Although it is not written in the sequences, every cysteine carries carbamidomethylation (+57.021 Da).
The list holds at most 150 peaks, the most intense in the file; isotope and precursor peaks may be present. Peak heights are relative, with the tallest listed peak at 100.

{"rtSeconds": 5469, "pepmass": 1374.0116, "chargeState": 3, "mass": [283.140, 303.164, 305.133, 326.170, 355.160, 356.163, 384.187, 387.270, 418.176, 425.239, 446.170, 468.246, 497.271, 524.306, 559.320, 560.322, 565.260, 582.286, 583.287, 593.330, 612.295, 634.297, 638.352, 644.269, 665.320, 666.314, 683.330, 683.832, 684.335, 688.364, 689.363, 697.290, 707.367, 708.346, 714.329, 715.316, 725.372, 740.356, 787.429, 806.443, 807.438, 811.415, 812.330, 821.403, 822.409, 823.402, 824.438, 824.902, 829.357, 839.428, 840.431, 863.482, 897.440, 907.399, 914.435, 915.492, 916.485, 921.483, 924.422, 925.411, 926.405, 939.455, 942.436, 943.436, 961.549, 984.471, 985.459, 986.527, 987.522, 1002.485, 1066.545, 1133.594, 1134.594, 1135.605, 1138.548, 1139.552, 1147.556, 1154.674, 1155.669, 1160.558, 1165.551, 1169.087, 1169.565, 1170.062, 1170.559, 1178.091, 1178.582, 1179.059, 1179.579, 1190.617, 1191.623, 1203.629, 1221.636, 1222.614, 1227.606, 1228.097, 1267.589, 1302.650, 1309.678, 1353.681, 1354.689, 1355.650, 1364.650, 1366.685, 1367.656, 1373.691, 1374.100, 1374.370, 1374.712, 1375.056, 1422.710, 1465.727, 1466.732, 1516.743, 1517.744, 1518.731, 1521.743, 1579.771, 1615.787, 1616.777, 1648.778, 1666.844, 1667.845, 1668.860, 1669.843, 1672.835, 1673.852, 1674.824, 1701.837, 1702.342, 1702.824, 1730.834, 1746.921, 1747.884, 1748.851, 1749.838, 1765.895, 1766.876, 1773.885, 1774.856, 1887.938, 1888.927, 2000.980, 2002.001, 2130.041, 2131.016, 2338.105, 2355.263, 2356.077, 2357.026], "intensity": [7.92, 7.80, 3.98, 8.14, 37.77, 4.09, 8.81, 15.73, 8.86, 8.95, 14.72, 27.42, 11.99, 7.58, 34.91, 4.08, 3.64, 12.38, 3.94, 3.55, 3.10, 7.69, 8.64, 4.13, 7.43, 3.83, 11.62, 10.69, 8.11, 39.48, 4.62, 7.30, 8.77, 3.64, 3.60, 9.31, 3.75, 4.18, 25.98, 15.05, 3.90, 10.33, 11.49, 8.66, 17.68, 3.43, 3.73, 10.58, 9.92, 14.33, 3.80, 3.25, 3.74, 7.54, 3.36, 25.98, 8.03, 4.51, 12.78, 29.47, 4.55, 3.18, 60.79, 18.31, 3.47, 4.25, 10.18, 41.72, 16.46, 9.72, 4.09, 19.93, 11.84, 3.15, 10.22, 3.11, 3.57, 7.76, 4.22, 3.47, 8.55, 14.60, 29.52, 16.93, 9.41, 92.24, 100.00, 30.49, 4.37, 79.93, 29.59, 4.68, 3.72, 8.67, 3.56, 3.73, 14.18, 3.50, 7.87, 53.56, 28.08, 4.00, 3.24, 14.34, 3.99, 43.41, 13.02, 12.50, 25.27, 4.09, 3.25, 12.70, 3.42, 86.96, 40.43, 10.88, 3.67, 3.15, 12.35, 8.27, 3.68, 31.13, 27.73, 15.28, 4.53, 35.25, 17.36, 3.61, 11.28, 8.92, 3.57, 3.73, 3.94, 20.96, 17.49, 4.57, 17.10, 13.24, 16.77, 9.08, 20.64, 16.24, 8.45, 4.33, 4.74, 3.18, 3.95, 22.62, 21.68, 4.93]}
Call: DLGCPTANLPVEVVNSVPQELNTGVYYGFAQVEGDIVR
Confidence in the match: 0.99
Mods: only the fixed ones
Molecular formula: C182H283N47O60S
Calculated mass: 4119.0259 Da
Matched intensity: 65%
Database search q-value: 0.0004
Species: Psylliodes chrysocephalus
Order taken from the database: D1-C4, P5-T6, P10-V11, P18-Q19, G34-D35, I36-R38
Ions assigned: internal-PVE at 326.170, internal-PQE at 355.160, internal-PQE M+1 at 356.163, internal-PTAN at 384.187, y3 at 387.270, a4 at 418.176, internal-PVEV at 425.239, b4 at 446.170, internal-PQEL at 468.246, internal-PTANL at 497.271, internal-PVEVV at 524.306, y5 at 559.320, y5 M+1 at 560.322, internal-PQELN at 582.286, internal-PQELN M+1 at 583.287, internal-PVEVVN at 638.352, b6 at 644.269, y6 at 688.364, y6 M+1 at 689.363, b7-H2O at 697.290, b7 at 715.316, y7 at 787.429, b8-NH3 at 812.330, b8 at 829.357, a9 at 914.435, y8 at 915.492, b9-H2O at 924.422, b9-NH3 at 925.411, b9 at 942.436, b9 M+1 at 943.436, y9 at 986.527, y10 at 1133.594, y10 M+1 at 1134.594, y10 M+2 at 1135.605, b11 at 1138.548, b11 M+1 at 1139.552, y21-H2O 2+ at 1169.087, y21-NH3 2+ at 1169.565, y21-NH3 2+ M+1 at 1170.062, y21-NH3 2+ M+2 at 1170.559, y21 2+ at 1178.091, y11 at 1190.617, y11 M+1 at 1191.623, y22 2+ at 1227.606, y22 2+ M+1 at 1228.097, b12 at 1267.589, y12 at 1353.681, y12 M+1 at 1354.689, b13 at 1366.685, b14 at 1465.727, b14 M+1 at 1466.732, y13 at 1516.743, y13 M+1 at 1517.744, b15 at 1579.771, y14 at 1615.787, b16-H2O at 1648.778, b16 at 1666.844, b16 M+1 at 1667.845, b16 M+2 at 1668.860, y15 at 1672.835, y15 M+1 at 1673.852, b17-H2O at 1747.884, b17-NH3 at 1748.851, b17 at 1765.895, y16 at 1773.885, y17 at 1887.938, y17 M+1 at 1888.927, y18 at 2000.980, y19 at 2130.041, y21-NH3 at 2338.105

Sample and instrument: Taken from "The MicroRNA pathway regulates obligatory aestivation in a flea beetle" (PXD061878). The sample was prepared from Psylliodes chrysocephalus. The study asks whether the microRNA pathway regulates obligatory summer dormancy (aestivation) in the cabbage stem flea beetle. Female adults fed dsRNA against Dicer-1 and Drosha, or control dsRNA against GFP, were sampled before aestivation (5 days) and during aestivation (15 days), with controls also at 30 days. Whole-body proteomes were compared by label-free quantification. Sample details: material: whole body, adult females (pool of 4). The proteins had been digested by trypsin. Which instrument and fragmentation? Q Exactive and HCD.